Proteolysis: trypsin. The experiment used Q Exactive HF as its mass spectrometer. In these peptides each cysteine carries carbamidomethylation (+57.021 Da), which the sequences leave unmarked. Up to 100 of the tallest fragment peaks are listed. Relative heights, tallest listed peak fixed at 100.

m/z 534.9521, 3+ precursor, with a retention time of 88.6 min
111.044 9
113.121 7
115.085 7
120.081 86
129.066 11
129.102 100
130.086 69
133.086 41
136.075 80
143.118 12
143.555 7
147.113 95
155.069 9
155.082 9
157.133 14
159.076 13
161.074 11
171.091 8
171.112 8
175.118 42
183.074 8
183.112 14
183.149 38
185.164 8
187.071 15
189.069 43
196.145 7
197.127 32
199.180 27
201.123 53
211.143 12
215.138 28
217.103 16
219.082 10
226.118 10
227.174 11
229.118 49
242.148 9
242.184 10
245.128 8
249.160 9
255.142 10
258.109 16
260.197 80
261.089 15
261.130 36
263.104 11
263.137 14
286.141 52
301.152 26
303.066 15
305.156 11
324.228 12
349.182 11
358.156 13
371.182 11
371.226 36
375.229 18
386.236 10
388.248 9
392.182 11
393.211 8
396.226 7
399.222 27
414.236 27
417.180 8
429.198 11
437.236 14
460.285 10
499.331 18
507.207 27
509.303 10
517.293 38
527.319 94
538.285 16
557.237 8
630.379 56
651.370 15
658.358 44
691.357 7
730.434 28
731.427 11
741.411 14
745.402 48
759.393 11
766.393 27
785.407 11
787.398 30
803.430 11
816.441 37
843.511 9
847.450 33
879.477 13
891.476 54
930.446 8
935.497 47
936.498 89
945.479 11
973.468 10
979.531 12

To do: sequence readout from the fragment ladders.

A precursor at m/z 534.9521 with charge 3+ means a neutral mass of 1601.834 Da.

y ladder, read from the C-terminal end, beginning with water plus a proton (19.018):
y1 147.113: +128.095 = K
y2 260.197: +113.084 = L/I
y3 388.248: +128.051 = Q
y4 517.293: +129.045 = E
y5 630.379: +113.086 = L/I
y6 745.402: +115.023 = D
y7 816.441: +71.039 = A
y8 945.479: +129.038 = E
From the end of the y ladder to the whole peptide (MH+): 657.36 = a stretch of undetermined residues

With a proton (1.007) as the starting point, the b ladder from the N-terminus reads:
b? 301.152: +300.145 = a stretch of undetermined residues
b? 414.236: +113.084 = L/I
b? 527.319: +113.083 = L/I
b? 658.358: +131.039 = M
b? 787.398: +129.040 = E
b? 973.468: +186.070 = a gap that could be W, or A + D, or E + G

These singly charged ions give only part of the sequence: {300.145}LLMEADLEQLK. Each L may be isoleucine.

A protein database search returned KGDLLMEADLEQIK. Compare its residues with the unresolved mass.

300.145 Da is KGD, whose residues add up to 300.143.
Calculated mass 1601.833 Da; observed 1601.834 Da.

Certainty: 99%
Peak assignments: {"y1-H2O": 129.10, "y1": 147.11, "b5": 527.32, "y2": 260.20, "y1-NH3": 130.09, "y5": 630.38, "int GDL": 286.14, "y6": 745.40, "b6": 658.36, "y4": 517.29, "y7": 816.44, "y3-NH3": 371.23, "b7": 787.40, "int GDLL": 399.22, "b4": 414.24, "b3": 301.15, "int DLE": 358.16, "y8": 945.48, "int EADL": 429.20, "b5-H2O": 509.30, "y2-H2O": 242.18, "a4": 386.24, "b9": 973.47, "y3": 388.25, "b4-H2O": 396.23}